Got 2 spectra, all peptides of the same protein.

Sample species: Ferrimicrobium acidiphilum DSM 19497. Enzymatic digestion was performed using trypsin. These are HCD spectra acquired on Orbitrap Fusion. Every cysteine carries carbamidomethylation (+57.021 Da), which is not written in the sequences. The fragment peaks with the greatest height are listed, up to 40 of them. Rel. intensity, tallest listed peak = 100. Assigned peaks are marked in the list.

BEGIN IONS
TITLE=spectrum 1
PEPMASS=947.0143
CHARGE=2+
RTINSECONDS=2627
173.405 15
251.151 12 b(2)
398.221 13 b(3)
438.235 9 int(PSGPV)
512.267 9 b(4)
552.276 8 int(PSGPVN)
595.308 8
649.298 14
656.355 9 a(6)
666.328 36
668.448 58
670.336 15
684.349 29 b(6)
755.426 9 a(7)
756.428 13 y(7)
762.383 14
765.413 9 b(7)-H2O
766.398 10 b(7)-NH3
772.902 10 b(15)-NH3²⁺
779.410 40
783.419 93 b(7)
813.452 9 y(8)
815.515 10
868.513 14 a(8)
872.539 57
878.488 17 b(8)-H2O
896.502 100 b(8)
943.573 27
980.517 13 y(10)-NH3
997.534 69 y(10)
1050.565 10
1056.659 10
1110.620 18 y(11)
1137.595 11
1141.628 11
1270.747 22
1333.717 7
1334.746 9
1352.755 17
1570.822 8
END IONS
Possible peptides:
1) IHFNTAVLPSGPVNNISL (0.99)

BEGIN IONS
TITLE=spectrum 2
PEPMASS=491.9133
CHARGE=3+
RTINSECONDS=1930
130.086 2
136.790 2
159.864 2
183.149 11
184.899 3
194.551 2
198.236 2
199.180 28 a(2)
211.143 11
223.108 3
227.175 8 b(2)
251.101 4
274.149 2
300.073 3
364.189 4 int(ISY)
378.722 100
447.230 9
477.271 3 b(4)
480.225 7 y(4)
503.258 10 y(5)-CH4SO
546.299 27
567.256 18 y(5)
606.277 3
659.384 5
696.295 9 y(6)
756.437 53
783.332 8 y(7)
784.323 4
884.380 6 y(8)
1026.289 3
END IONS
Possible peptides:
1) LISYLTSQ[Deamidated]SGM[Oxidation]TR (0.99)

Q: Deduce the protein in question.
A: Multiple sugar-binding protein (msmE, A0A0D8FU92).

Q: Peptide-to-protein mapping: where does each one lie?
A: IHFNTAVLPSGPVNNISL (253-270), LISYLTSQSGMTR (291-303).

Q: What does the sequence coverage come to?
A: They cover 8% of the protein, 31 of its 389 residues.